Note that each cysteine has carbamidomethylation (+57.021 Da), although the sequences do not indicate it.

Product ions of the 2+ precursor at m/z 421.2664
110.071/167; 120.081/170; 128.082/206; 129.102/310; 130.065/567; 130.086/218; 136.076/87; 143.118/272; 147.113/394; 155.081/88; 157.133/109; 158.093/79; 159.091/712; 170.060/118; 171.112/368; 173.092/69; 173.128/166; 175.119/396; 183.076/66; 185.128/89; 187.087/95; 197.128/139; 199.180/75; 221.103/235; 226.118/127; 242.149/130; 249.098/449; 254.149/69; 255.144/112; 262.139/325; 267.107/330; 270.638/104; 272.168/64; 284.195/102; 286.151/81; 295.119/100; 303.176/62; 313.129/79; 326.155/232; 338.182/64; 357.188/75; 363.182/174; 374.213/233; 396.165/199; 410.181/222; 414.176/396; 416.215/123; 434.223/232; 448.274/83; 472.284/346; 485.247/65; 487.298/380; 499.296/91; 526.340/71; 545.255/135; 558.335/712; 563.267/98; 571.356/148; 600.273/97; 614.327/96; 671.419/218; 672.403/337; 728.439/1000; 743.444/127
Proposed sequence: IGLALAQR
Confidence: almost certain, 99%
Matched intensity: 31%
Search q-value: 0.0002
Annotated peaks: a2+ = 143.12, y1-NH3+ = 158.09, b2+ = 171.11, y1+ = 175.12, int(GLA) = 242.15, b3+ = 284.20, y2-NH3+ = 286.15, y2+ = 303.18, y3-NH3+ = 357.19, y3+ = 374.21, y4+ = 487.30, y5+ = 558.34, y6+ = 671.42, y7+ = 728.44

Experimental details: The protease here was trypsin. Spectra were acquired by HCD fragmentation; the instrument was Q Exactive.